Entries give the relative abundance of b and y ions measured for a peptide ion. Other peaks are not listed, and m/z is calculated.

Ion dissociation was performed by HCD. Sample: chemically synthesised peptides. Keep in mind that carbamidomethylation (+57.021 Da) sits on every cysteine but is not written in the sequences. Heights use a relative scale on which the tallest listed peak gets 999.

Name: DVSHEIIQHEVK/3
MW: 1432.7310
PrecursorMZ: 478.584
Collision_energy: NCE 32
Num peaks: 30
147.113 373 y1
215.103 393 b2
246.181 406 y2
256.645 146 y4^2
284.622 12 b5^2
302.135 49 b3
320.674 12 y5^2
341.164 10 b6^2
375.224 177 y3
377.216 73 y6^2
397.706 10 b7^2
433.758 40 y7^2
439.194 72 b4
461.735 18 b8^2
498.280 86 y8^2
512.283 645 y4
530.265 149 b9^2
566.809 460 y9^2
568.236 695 b5
594.786 296 b10^2
610.325 999 y10^2
640.341 315 y5
644.320 43 b11^2
659.859 33 y11^2
681.320 699 b6
753.425 301 y6
794.404 182 b7
866.509 231 y7
922.463 133 b8
995.552 340 y8

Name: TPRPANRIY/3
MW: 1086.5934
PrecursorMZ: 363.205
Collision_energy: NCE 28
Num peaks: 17
178.108 2 b3^2
182.081 21 y1
199.108 2 b2
226.634 3 b4^2
295.165 4 y2
355.209 7 b3
367.203 23 y6^2
397.225 25 b7^2
445.254 74 y7^2
451.266 10 y3
453.767 6 b8^2
493.780 999 y8^2
523.299 3 b5
565.309 29 y4
636.346 14 y5
637.342 5 b6
733.399 74 y6

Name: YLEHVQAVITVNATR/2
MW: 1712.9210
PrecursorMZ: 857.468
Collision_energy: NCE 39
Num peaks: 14
175.119 418 y1
277.155 110 b2
406.197 107 b3
461.247 117 y4
543.256 315 b4
642.325 162 b5
661.363 134 y6
774.447 356 y7
841.420 134 b7
873.515 285 y8
944.552 688 y9
1072.611 999 y10
1171.679 655 y11
1308.738 101 y12

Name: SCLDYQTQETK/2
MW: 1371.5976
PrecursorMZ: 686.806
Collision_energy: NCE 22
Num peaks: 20
147.113 72 y1
248.070 999 b2
248.160 152 y2
361.154 265 b3
377.203 118 y3
449.219 3 y7^2
476.181 273 b4
505.262 100 y4
563.275 65 y9^2
606.309 280 y5
639.244 112 b5
643.290 126 y10^2
734.368 259 y6
767.303 79 b6
868.351 43 b7
897.431 305 y7
996.409 39 b8
1012.458 591 y8
1125.542 634 y9
1226.499 29 b10

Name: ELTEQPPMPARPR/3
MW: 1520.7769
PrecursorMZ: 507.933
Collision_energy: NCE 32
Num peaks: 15
175.119 38 y1
243.134 56 b2
272.172 21 y2
298.685 48 y5^2
364.205 23 y6^2
412.732 195 y7^2
461.258 999 y8^2
525.287 129 y9^2
589.809 105 y10^2
596.363 69 y5
640.332 401 y11^2
696.874 29 y12^2
727.403 18 y6
824.456 78 y7
921.509 33 y8

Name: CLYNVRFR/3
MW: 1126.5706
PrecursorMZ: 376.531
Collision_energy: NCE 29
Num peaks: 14
175.119 54 y1
239.648 10 y3^2
274.122 18 b2
289.182 45 y4^2
322.187 47 y2
346.204 178 y5^2
427.735 999 y6^2
437.185 2 b3
477.237 3 b7^2
478.288 4 y3
484.277 358 y7^2
577.357 9 y4
691.400 16 y5
854.463 3 y6

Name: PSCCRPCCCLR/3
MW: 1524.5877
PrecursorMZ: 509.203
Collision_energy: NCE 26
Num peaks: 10
175.119 39 y1
185.092 49 b2
331.131 17 b5^2
345.123 12 b3
511.228 16 y7^2
591.243 93 y8^2
619.703 13 b9^2
671.259 385 y9^2
714.775 999 y10^2
865.348 23 y6